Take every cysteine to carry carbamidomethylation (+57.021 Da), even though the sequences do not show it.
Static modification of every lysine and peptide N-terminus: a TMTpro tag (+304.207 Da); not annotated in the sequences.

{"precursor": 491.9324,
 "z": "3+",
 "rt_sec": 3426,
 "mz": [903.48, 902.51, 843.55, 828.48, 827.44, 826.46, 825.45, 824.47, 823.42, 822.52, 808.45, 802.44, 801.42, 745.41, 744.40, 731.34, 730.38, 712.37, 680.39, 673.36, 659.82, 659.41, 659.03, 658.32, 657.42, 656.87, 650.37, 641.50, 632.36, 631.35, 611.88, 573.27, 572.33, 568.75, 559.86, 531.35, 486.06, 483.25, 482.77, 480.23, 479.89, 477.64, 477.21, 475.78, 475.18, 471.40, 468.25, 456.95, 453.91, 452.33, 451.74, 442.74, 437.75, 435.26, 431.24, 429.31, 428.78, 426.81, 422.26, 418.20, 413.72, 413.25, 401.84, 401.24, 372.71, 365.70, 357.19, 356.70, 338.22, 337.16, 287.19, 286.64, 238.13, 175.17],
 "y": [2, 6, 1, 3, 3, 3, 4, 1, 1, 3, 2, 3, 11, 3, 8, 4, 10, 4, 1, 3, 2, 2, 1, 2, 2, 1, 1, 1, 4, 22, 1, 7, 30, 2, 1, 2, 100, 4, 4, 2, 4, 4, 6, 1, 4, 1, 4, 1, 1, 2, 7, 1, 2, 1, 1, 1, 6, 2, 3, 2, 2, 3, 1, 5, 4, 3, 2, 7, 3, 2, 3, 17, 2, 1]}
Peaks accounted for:
286.64  y4^2
338.22  y2
365.70  y6^2
401.24  b4^2
422.26  y7^2
451.74  b5^2
468.25  b1
475.18  y3
486.06  prec-18^3
572.33  y4
573.27  y4+i
631.35  b2
632.36  b2+i
673.36  y5
712.37  y6-18
730.38  y6
731.34  y6+i
744.40  b3
745.41  b3+i
801.42  b4
802.44  b4+i
825.45  y7-18
902.51  b5
903.48  b5+i
Peptide: YYLGTPHYR (99%)
Elemental formula: C64[13C]7H101N15[15N]2O17; Calculated monoisotopic mass: 1472.7737 Da; Mass error: +1.1 ppm; Explained intensity: 71%; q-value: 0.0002

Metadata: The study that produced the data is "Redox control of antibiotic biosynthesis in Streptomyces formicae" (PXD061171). Source organism: Streptomyces formicae. Sample details: material: whole-cell biomass; medium: SFM agar; time: 5 days growth. Proteolysis was carried out with trypsin. Fragmentation: CID; instrument: Orbitrap Eclipse. Low-resolution MS/MS; allow 0.5 m/z on fragment masses.